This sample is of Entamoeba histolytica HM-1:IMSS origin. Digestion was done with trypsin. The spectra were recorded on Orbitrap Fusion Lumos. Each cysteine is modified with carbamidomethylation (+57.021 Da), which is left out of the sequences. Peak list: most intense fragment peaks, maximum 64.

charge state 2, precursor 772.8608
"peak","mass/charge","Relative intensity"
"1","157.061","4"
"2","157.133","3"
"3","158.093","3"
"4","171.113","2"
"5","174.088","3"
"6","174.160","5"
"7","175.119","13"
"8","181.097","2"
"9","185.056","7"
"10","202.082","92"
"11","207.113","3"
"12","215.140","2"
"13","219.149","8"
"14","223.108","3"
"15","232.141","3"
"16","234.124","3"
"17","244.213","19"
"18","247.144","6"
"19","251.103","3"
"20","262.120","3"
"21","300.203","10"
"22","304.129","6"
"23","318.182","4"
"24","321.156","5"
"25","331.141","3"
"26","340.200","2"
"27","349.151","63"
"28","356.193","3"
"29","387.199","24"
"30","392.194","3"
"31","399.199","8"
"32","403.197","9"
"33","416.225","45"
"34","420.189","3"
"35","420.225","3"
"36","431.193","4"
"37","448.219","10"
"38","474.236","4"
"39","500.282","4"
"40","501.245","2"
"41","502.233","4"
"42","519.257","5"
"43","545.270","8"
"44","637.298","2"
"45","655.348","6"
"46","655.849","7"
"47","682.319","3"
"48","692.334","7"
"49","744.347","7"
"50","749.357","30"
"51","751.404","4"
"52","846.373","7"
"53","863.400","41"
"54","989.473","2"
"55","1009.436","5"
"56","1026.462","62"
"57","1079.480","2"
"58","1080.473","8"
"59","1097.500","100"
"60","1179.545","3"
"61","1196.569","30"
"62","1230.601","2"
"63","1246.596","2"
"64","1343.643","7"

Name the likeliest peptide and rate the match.
SNFVAYNGFEPSGR
Match probability: 0.99

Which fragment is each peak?
y1 = 175.119; y2 = 232.141; y4 = 416.225; y5 = 545.270; y6 = 692.334; y7 = 749.357; y8 = 863.400; y9 = 1026.462; y10 = 1097.500; y11 = 1196.569; y12 = 1343.643; b2 = 202.082; b3 = 349.151; b4 = 448.219; b5 = 519.257; b6 = 682.319; y1-17 = 158.093; y4-17 = 399.199; y8-17 = 846.373; y9-17 = 1009.436; y10-18 = 1079.480; y10-17 = 1080.473; y11-17 = 1179.545; b2-17 = 185.056; b3-18 = 331.141; b4-17 = 431.193; b5-18 = 501.245; b5-17 = 502.233; a2 = 174.088; a3 = 321.156; a4 = 420.225; int(VA) = 171.113; int(FV-28) = 219.149; int(NF-28) = 234.124; int(FV) = 247.144; int(NF) = 262.120; int(FVA) = 318.182

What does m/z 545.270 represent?
You are looking at y5 at m/z 545.270, which corresponds to the last 5 residues (EPSGR), charge 1+.

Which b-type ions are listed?
b2, b3, b4, b5 and b6.